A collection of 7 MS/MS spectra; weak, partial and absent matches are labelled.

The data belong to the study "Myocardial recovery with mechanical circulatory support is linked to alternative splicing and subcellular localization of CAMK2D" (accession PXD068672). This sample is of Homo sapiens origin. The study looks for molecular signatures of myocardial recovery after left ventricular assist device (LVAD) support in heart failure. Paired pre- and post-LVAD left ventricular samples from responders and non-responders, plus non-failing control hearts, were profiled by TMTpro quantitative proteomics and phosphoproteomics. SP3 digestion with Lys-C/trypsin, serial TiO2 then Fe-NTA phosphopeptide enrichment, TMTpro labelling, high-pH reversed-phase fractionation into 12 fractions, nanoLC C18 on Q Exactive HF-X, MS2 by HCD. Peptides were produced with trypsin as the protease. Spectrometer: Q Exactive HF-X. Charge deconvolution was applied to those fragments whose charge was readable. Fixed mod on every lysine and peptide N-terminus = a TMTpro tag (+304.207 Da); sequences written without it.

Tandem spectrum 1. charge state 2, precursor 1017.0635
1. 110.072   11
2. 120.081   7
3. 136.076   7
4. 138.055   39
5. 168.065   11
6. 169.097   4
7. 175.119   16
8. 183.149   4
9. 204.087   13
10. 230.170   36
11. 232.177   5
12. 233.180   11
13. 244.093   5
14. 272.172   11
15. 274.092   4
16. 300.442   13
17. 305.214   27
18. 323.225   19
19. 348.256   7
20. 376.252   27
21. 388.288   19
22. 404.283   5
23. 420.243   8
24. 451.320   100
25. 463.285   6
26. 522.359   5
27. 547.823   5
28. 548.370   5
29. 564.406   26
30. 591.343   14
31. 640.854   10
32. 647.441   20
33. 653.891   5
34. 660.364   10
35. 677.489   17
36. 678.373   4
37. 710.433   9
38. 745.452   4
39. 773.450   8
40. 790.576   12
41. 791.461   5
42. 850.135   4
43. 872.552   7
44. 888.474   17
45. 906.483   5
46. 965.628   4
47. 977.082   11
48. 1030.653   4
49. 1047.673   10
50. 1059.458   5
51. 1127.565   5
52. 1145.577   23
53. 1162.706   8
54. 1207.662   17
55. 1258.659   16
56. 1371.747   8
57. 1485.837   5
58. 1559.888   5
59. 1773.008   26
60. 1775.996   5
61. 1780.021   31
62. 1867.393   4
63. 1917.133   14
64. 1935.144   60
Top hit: ASQS[Phospho]LDQEILLK, probability 99%
Intensity explained: 40% | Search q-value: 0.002 | Precursor neutral mass: 2032.112 Da | Residues whose order the peaks leave open: S4-L5, Q7-E8
Assignments:
| m/z | ion |
|---|---|
| 451.320 | y1 |
| 564.406 | y2 |
| 677.489 | y3 |
| 790.576 | y4 |
| 1047.673 | y6 |
| 1162.706 | y7 |
| 376.252 | b1 |
| 463.285 | b2 |
| 591.343 | b3 |
| 1030.653 | y6-NH3 |
| 1559.888 | y11-H3PO4 |
| 660.364 | b4-H3PO4 |
| 773.450 | b5-H3PO4 |
| 888.474 | b6-H3PO4 |
| 1145.577 | b8-H3PO4 |
| 1258.659 | b9-H3PO4 |
| 1371.747 | b10-H3PO4 |
| 348.256 | a1 |
| 305.214 | tag ion |

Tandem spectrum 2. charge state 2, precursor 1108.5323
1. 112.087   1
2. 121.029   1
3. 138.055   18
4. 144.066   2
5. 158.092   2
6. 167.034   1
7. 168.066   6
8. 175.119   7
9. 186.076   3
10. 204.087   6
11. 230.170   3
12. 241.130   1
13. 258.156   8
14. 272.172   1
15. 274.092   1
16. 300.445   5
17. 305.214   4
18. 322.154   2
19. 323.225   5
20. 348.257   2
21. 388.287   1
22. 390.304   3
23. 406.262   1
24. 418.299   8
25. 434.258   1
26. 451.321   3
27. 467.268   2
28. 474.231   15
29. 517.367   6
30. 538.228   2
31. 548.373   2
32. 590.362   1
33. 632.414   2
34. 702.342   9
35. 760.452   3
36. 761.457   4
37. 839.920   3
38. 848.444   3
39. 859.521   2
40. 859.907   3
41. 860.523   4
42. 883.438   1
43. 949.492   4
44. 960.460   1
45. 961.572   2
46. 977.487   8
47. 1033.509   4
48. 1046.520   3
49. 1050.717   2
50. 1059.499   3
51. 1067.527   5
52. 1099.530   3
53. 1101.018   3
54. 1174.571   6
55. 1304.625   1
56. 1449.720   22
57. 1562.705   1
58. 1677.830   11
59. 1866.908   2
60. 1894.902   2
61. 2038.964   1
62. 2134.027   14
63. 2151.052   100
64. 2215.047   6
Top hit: EREEEPLFDIDSEM[Oxidation]R via the M+1 peak, probability 99%
Intensity explained: 32% | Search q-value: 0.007 | Precursor neutral mass: 2215.050 Da (M+1 peak) | Residues whose order the peaks leave open: P6-D9, I10-D11, S12-E13
Assignments:
| m/z | ion |
|---|---|
| 175.119 | y1 |
| 322.154 | y2 |
| 538.228 | y4 |
| 434.258 | b1 |
| 590.362 | b2 |
| 848.444 | b4 |
| 977.487 | b5 |
| 1449.720 | b9 |
| 1677.830 | b11 |
| 158.092 | y1-NH3 |
| 258.156 | y2-CH4SO |
| 474.231 | y4-CH4SO |
| 702.342 | y6-CH4SO |
| 1174.571 | y10-CH4SO |
| 960.460 | b5-NH3 |
| 406.262 | a1 |
| 949.492 | a5 |
| 2215.047 | p |
| 112.087 | Imm-R-NH3 |
| 305.214 | tag ion |

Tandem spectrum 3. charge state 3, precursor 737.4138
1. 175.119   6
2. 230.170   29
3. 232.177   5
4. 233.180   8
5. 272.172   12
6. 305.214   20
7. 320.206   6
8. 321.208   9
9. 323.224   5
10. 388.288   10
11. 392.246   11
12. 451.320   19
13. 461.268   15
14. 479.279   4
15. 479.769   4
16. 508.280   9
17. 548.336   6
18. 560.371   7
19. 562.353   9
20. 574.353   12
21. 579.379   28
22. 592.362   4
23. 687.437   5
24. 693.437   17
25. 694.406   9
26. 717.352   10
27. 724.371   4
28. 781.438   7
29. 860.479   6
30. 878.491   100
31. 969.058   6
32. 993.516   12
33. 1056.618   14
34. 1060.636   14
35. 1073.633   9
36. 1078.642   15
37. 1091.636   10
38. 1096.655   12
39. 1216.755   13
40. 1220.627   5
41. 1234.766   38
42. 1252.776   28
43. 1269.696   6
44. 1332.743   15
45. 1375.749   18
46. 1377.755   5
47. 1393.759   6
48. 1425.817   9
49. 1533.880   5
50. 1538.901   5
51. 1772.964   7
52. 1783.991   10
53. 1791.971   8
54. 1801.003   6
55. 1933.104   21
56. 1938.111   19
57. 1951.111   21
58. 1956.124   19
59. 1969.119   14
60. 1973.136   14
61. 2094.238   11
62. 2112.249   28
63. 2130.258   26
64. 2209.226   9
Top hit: SSIIKDPS[Phospho]N[Deamidated]QK, probability 90%
Intensity explained: 26% | Precursor neutral mass: 2209.220 Da | Residues whose order the peaks leave open: I4-D6, P7-S8
Assignments:
| m/z | ion |
|---|---|
| 451.320 | y1 |
| 579.379 | y2 |
| 694.406 | y3 |
| 392.246 | b1 |
| 479.279 | b2 |
| 592.362 | b3 |
| 1252.776 | b6 |
| 562.353 | y2-NH3 |
| 860.479 | y5-H3PO4 |
| 461.268 | b2-H2O |
| 574.353 | b3-H2O |
| 687.437 | b4-H2O |
| 560.371 | b5-H2O++ |
| 1234.766 | b6-H2O |
| 1533.880 | b9-H3PO4 |
| 305.214 | tag ion |

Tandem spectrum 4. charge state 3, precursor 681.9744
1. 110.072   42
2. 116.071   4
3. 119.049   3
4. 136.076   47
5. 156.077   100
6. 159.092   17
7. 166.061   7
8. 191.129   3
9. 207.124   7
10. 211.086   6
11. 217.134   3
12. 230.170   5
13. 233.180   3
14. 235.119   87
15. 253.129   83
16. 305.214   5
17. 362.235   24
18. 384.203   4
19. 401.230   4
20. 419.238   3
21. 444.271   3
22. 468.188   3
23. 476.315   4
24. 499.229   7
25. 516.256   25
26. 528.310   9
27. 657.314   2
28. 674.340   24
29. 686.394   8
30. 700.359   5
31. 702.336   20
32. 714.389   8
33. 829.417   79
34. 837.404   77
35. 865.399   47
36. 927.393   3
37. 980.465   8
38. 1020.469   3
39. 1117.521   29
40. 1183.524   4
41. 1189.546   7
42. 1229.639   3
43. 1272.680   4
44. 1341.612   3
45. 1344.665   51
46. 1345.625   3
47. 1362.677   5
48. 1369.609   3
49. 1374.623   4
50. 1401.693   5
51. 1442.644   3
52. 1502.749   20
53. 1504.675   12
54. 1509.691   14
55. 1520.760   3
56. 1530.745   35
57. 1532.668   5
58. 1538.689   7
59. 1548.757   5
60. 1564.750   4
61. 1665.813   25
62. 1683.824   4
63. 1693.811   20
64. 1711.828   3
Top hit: GPS[Phospho]WDPFRDWYPH, probability 99%
Intensity explained: 69% | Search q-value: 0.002 | Precursor neutral mass: 2042.901 Da | Residues whose order the peaks leave open: P2-D5, F7-D9, W10-Y11
Assignments:
| m/z | ion |
|---|---|
| 156.077 | y1 |
| 253.129 | y2 |
| 1020.469 | y7 |
| 1117.521 | y8 |
| 362.235 | b1 |
| 927.393 | b5 |
| 1442.644 | b9 |
| 235.119 | y2-H2O |
| 528.310 | b3-H3PO4 |
| 714.389 | b4-H3PO4 |
| 829.417 | b5-H3PO4 |
| 1229.639 | b8-H3PO4 |
| 1344.665 | b9-H3PO4 |
| 1530.745 | b10-H3PO4 |
| 1693.811 | b11-H3PO4 |
| 401.230 | internal PFR |
| 516.256 | internal DPFR |
| 702.336 | internal PFRDW |
| 865.399 | internal PFRDWY |
| 110.072 | Imm-H |
| 136.076 | Imm-Y |
| 159.092 | Imm-W |
| 305.214 | tag ion |

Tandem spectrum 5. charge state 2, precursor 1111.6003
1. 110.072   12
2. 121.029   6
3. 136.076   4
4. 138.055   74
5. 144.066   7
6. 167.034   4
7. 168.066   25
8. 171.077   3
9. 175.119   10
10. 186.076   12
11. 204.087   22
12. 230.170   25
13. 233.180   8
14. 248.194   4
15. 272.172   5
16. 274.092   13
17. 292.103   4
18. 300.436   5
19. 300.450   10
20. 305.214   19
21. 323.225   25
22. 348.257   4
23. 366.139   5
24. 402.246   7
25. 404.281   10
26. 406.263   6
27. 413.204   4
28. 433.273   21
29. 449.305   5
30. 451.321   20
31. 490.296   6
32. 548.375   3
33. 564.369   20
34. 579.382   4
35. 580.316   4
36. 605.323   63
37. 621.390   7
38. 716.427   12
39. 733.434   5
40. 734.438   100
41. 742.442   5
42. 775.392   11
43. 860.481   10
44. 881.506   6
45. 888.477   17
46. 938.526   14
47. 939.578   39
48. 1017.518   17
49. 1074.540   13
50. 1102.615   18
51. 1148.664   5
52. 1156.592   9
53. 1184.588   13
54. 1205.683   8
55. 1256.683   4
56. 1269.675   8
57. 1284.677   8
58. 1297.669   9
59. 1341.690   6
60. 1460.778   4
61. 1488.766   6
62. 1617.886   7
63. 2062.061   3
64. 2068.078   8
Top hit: QGDP[Oxidation]GIEGPIGFP[Oxidation]GP[Oxidation]K, probability 75%
Precursor neutral mass: 2221.186 Da
Assignments:
| m/z | ion |
|---|---|
| 451.321 | y1 |
| 564.369 | y2 |
| 621.390 | y3 |
| 734.438 | y4 |
| 881.506 | y5 |
| 938.526 | y6 |
| 1148.664 | y8 |
| 1205.683 | y9 |
| 1617.886 | y13 |
| 433.273 | b1 |
| 490.296 | b2 |
| 605.323 | b3 |
| 775.392 | b5 |
| 888.477 | b6 |
| 1017.518 | b7 |
| 1074.540 | b8 |
| 1284.677 | b10 |
| 1341.690 | b11 |
| 1488.766 | b12 |
| 716.427 | y4-H2O |
| 860.481 | a6 |
| 1256.683 | a10 |
| 1460.778 | a12 |
| 171.077 | internal P[Oxidation]G |
| 413.204 | internal P[Oxidation]GIE |
| 305.214 | tag ion |

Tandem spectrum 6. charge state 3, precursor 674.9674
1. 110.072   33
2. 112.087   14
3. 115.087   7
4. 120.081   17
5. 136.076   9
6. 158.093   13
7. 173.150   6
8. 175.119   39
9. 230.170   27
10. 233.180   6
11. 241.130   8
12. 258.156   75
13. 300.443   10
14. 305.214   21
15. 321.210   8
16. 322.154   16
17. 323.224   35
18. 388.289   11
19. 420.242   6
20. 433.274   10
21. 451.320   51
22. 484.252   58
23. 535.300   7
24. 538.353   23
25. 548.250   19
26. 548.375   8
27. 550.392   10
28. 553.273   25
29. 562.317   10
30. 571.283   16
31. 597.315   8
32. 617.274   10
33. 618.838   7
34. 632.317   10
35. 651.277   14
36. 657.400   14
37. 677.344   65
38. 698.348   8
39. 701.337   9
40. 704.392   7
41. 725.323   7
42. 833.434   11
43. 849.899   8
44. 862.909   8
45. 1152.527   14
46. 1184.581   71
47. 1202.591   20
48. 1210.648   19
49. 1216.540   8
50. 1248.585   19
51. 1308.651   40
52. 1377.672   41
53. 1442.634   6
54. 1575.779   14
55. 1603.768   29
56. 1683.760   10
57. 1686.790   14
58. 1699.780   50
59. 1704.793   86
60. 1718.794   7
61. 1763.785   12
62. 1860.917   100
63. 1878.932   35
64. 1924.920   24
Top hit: QEDVGFRGN[Deamidated]S[Phospho]PEM[Oxidation]R, probability 90%
Intensity explained: 37% | Precursor neutral mass: 2021.880 Da | Residues whose order the peaks leave open: V4-G5, F6-G8, P11-E12
Assignments:
| m/z | ion |
|---|---|
| 175.119 | y1 |
| 322.154 | y2 |
| 548.250 | y4 |
| 433.274 | b1 |
| 562.317 | b2 |
| 677.344 | b3 |
| 833.434 | b5 |
| 597.315 | b8++ |
| 1308.651 | b9 |
| 158.093 | y1-NH3 |
| 258.156 | y2-CH4SO |
| 484.252 | y4-CH4SO |
| 617.274 | y5-H3PO4 |
| 1248.585 | y11-H3PO4 |
| 1377.672 | b10-H3PO4 |
| 1603.768 | b12-H3PO4 |
| 112.087 | Imm-R-NH3 |
| 120.081 | Imm-F |
| 305.214 | tag ion |

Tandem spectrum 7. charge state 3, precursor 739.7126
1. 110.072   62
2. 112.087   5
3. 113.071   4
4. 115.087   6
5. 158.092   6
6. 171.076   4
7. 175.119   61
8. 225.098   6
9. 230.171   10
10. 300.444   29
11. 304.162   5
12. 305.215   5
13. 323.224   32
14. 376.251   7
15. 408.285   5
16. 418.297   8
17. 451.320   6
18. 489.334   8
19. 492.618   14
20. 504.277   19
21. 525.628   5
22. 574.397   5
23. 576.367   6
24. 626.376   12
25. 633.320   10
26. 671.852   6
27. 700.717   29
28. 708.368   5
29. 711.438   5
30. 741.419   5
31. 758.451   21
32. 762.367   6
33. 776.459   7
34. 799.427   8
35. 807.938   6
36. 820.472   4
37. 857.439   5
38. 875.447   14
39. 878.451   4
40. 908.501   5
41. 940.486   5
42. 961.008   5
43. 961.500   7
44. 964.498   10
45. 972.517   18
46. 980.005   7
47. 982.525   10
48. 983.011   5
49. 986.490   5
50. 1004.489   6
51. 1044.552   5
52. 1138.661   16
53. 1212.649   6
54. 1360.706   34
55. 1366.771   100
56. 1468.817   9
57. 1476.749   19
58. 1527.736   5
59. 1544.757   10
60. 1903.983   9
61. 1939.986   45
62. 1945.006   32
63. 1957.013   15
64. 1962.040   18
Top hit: LRSDLS[Phospho]RELEEISER via the M+1 peak, probability 70%; or LRS[Phospho]DLSRELEEISER via the M+1 peak, probability 25%
Precursor neutral mass: 2216.116 Da (M+1 peak)
Assignments for the first candidate:
| m/z | ion |
|---|---|
| 175.119 | y1 |
| 304.162 | y2 |
| 504.277 | y4 |
| 633.320 | y5 |
| 762.367 | y6 |
| 875.447 | y7 |
| 1004.489 | y8 |
| 418.297 | b1 |
| 574.397 | b2 |
| 776.459 | b4 |
| 1212.649 | b7 |
| 158.092 | y1-NH3 |
| 857.439 | y7-H2O |
| 671.852 | y11-H3PO4++ |
| 1544.757 | y13-H3PO4 |
| 758.451 | b4-H2O |
| 807.938 | b11-H3PO4++ |
| 972.517 | b14-H3PO4++ |
| 112.087 | Imm-R-NH3 |
| 305.215 | tag ion |